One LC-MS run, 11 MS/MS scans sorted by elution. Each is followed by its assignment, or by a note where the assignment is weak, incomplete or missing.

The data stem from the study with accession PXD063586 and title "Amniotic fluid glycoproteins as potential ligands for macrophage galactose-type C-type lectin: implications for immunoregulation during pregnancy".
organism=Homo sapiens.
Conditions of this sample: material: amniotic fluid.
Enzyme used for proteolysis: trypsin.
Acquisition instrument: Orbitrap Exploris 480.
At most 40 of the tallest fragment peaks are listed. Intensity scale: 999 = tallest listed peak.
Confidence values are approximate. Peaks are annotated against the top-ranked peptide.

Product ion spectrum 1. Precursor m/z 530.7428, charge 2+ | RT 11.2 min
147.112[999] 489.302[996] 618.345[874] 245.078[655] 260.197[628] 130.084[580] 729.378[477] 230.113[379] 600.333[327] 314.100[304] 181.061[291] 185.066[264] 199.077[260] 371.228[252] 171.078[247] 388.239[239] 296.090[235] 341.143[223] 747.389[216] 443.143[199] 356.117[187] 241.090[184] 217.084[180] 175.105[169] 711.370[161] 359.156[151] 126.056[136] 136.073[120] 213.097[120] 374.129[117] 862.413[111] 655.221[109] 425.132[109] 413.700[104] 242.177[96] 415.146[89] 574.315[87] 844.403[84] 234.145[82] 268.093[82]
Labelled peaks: 147.112: y1 +K, 260.197: y2 +I, 489.302: y4 +TQ, 618.345: y5 +E, 747.389: y6 +E, 862.413: y7 +D, 314.100: b3 +ES(-h2o)D, 443.143: b4 +E, 130.084: y1-17, 371.228: y3-17, 600.333: y5-18, 729.378: y6-18, 844.403: y7-18, 181.061: b2-18, 296.090: b3-18, 425.132: b4-18, 655.221: b6-18, 171.078: a2, 415.146: a4, 230.113: int(TQ), 245.078: int(DE), 341.143: int(ETQ-18), 359.156: int(ETQ)
Proposed peptides: {"ES(-h2o)DEETQIK": 0.40, "E(-h2o)SDEETQIK": 0.40, "ESD(-h2o)EETQIK": 0.05}

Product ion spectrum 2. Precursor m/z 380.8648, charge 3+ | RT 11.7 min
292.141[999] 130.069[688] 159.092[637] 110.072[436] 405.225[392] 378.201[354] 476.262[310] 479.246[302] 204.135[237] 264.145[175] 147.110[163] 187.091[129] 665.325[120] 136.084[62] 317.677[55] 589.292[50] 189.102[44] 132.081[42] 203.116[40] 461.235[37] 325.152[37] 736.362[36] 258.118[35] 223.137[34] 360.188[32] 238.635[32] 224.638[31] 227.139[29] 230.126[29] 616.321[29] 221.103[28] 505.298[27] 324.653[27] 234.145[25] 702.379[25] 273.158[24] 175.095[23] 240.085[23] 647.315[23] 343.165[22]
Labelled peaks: 204.135: y2 +GK, 378.201: y4 +SS, 479.246: y5 +T, 665.325: y6 +W, 736.362: y7 +A, 292.141: b3 +(+26)-AGH, 405.225: b4 +I, 203.116: b4^2, 476.262: b5 +A, 238.635: b5^2, 273.158: y3-18, 360.188: y4-18, 461.235: y5-18, 647.315: y6-18, 324.653: y6-17^2, 264.145: a3, 110.072: Imm-H, 159.092: Imm-W
Proposed peptides: {"(+26)-AGHIAWTSSGK": 0.85}

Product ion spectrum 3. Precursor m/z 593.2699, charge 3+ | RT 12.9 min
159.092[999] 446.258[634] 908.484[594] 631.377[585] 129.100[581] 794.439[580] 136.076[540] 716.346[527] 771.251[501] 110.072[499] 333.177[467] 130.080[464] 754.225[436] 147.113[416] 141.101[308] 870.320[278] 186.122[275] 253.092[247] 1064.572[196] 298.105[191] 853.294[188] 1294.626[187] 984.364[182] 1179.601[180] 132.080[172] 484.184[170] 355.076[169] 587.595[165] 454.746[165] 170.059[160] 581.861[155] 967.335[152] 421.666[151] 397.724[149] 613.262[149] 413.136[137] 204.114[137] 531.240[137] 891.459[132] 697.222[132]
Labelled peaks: 147.113: y1 +K, 333.177: y3 +GE, 446.258: y4 +I, 1179.601: y10, 1294.626: y11 +D, 716.346: y12^2 +H, 531.240: y13^3 +C(cam), 129.100: y1-18, 891.459: y7-18, 587.595: precursor-17^3, 110.072: Imm-H, 136.076: Imm-Y, 159.092: Imm-W
Proposed peptides: {"WC(cam)HDNGVNYK(cm)IGEK": 0.30}

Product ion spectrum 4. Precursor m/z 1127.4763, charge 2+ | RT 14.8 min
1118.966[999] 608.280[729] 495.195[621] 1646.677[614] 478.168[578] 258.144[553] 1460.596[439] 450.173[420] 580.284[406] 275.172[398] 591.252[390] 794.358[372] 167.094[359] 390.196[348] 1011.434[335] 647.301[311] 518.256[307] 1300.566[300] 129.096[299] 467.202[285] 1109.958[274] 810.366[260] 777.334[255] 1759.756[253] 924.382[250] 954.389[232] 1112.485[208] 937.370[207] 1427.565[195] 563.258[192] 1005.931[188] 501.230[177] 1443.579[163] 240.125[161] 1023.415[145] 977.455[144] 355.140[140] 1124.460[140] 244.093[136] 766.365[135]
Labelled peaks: 275.172: y2 +QK, 390.196: y3 +D, 518.256: y4 +Q, 647.301: y5 +E, 810.366: y6 +Y, 1011.434: y8 +SN, 1112.485: y9 +T, 1300.566: y11 +ST, 1460.596: y12 +C(cam), 1646.677: y13 +W, 1759.756: y14 +L, 1005.931: y16^2 +GH(cam), 244.093: b2 +QD, 495.195: b4 +GH(cam), 608.280: b5 +L, 794.358: b6 +W, 954.389: b7 +C(cam), 258.144: y2-17, 501.230: y4-17, 1443.579: y12-17, 478.168: b4-17, 591.252: b5-17, 777.334: b6-17, 937.370: b7-17, 1023.415: b8-18, 1124.460: b9-18, 1427.565: b12-17, 467.202: a4, 580.284: a5, 766.365: a6, 1118.966: precursor-17^2
Proposed peptides: {"QDGH(cam)LWC(cam)STTSNYEQDQK": 0.70}

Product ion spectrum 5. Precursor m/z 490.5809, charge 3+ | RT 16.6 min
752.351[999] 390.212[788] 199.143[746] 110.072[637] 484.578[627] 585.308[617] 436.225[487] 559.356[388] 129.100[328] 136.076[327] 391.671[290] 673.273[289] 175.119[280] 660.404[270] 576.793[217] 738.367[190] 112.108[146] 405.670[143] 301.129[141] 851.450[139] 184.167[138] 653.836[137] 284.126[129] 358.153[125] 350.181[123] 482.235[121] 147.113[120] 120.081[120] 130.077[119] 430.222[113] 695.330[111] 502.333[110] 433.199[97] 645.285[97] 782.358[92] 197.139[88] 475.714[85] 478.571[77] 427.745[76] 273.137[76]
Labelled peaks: 175.119: y1 +R, 502.333: y4 +LTL, 559.356: y5 +G, 660.404: y6 +T, 427.745: y7^2 +H(cam), 585.308: y9^2 +WE, 653.836: y10^2 +H, 436.225: y10^3, 301.129: b2 +YH, 405.670: b5^2 +WEH(cam), 576.793: y9-17^2, 273.137: a2, 484.578: precursor-18^3, 110.072: Imm-H, 136.076: Imm-Y
Proposed peptides: {"YHWEH(cam)TGLTLR": 0.60, "YHWE(cam)HTGLTLR": 0.15}

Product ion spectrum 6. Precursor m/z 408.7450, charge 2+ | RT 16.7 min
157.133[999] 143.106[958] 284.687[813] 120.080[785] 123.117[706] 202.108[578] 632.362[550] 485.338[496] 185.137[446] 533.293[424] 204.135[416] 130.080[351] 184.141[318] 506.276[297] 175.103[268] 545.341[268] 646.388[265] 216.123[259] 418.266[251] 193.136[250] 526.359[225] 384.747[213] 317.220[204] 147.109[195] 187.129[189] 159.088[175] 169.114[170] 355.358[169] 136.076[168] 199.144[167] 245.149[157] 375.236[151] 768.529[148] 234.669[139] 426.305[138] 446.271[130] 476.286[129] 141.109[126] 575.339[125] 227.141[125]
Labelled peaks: nothing assigned
Proposed peptides: unidentified

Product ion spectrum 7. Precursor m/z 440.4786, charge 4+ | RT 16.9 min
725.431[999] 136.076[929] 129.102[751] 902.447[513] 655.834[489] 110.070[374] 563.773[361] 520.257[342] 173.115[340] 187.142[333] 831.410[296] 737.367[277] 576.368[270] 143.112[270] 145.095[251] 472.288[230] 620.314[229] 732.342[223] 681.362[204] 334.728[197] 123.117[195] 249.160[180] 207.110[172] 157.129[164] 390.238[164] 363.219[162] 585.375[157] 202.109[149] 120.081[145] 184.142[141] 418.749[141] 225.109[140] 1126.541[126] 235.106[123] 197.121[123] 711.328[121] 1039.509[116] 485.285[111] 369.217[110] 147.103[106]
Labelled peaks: 732.342: y5, 831.410: y6 +V, 902.447: y7 +A, 1039.509: y8 +H, 520.257: y8^2, 1126.541: y9 +S, 563.773: y9^2, 620.314: y10^2 +L, 655.834: y11^2 +A, 737.367: y12^2 +Y, 129.102: y1-18, 145.095: a2, 235.106: int(YA), 110.070: Imm-H, 136.076: Imm-Y
Proposed peptides: {"ATLYALSHAVNNYH(cam)K": 0.70}

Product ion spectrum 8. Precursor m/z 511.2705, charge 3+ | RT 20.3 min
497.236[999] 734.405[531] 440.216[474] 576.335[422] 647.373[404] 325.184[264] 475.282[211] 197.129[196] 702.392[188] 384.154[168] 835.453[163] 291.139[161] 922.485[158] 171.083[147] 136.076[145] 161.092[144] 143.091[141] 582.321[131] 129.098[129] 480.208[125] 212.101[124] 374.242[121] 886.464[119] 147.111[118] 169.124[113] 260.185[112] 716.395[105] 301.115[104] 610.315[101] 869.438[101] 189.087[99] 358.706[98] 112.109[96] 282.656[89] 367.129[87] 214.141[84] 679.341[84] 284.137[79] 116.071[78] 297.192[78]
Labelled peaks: 147.111: y1 +K, 374.242: y3 +NL, 576.335: y5 +TT, 647.373: y6 +A, 734.405: y7 +S, 835.453: y8 +T, 922.485: y9 +S, 197.129: b2 +(+26)-IG, 325.184: b3 +Q, 440.216: b4 +D, 497.236: b5 +G, 610.315: b6 +I, 716.395: y7-18, 480.208: b5-17, 679.341: b7-18, 297.192: a3, 582.321: a6, 161.092: int(ST-28), 189.087: int(ST), 301.115: int(GQD)
Proposed peptides: {"(+26)-IGQDGISTSATTNLK": 0.90}

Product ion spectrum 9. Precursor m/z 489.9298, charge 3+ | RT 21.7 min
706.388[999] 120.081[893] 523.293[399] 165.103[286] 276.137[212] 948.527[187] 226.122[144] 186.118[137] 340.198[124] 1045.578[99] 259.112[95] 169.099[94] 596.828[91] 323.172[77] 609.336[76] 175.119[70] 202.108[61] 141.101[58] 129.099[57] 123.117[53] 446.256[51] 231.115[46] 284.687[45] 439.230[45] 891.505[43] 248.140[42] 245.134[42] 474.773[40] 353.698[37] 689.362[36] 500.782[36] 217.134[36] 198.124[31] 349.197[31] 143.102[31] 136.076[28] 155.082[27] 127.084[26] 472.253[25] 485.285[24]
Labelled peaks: 175.119: y1 +R, 439.230: y3 +YT, 609.336: y5 +GI, 706.388: y6 +P, 353.698: y6^2, 891.505: y7 +K(cam), 446.256: y7^2, 948.527: y8 +G, 1045.578: y9 +P, 523.293: y9^2, 349.197: y9^3, 596.828: y10^2 +F, 276.137: b2 +FQ, 689.362: y6-17, 248.140: a2, 155.082: int(PG), 340.198: int(PGK(cam)), 120.081: Imm-F, 136.076: Imm-Y
Proposed peptides: {"FQFPGK(cam)PGIYTR": 0.90}

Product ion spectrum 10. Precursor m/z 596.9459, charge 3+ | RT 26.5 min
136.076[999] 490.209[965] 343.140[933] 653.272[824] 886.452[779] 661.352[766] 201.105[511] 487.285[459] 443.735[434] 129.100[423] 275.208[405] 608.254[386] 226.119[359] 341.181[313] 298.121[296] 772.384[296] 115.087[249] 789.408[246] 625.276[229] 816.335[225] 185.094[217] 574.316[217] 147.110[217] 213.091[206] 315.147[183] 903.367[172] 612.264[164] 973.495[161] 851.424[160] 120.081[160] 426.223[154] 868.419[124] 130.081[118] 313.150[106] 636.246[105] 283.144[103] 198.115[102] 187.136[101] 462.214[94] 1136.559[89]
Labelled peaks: 275.208: y2 +KK, 487.285: y4 +PD, 574.316: y5 +S, 661.352: y6 +S, 789.408: y7 +Q, 443.735: y8^2 +P, 973.495: y9 +S, 1136.559: y10 +Y, 343.140: b2 +(ac)-WN, 490.209: b3 +F, 653.272: b4 +Y, 816.335: b5 +Y, 903.367: b6 +S, 772.384: y7-17, 636.246: b4-17, 201.105: a1, 315.147: a2, 462.214: a3, 625.276: a4, 185.094: int(SP), 226.119: int(PQ), 313.150: int(SPQ), 341.181: int(PDK), 612.264: int(PQSSPD), 120.081: Imm-F, 136.076: Imm-Y
Proposed peptides: {"(ac)-WNFYYSPQSSPDKK": 0.90}

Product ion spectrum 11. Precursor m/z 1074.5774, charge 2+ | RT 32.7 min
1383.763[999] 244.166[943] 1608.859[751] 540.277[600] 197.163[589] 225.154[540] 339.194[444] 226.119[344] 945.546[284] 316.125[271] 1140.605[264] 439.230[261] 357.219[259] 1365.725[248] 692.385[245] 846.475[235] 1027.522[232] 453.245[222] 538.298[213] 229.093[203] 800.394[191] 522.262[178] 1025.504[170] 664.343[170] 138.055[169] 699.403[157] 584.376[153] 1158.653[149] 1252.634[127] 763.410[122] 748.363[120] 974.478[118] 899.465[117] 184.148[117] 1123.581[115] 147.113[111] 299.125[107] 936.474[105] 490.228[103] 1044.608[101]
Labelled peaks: 147.113: y1 +K, 244.166: y2 +P, 584.376: y5 +VQI, 699.403: y6 +D, 846.475: y7 +F, 945.546: y8 +V, 1044.608: y9 +V, 1158.653: y10 +N, 1383.763: y12 +PQ, 692.385: y12^2, 453.245: b4, 540.277: b5 +S, 522.262: b5-18, 748.363: b7-17, 197.163: a2, 226.119: int(PQ), 229.093: int(NN), 316.125: int(NNS), 439.230: int(PQNV), 490.228: int(FDVQ), 538.298: int(PQNVV), 664.343: int(PQPQNV)
Proposed peptides: {"(+26)-VVNNSPQPQNVVFDVQIPK": 0.80}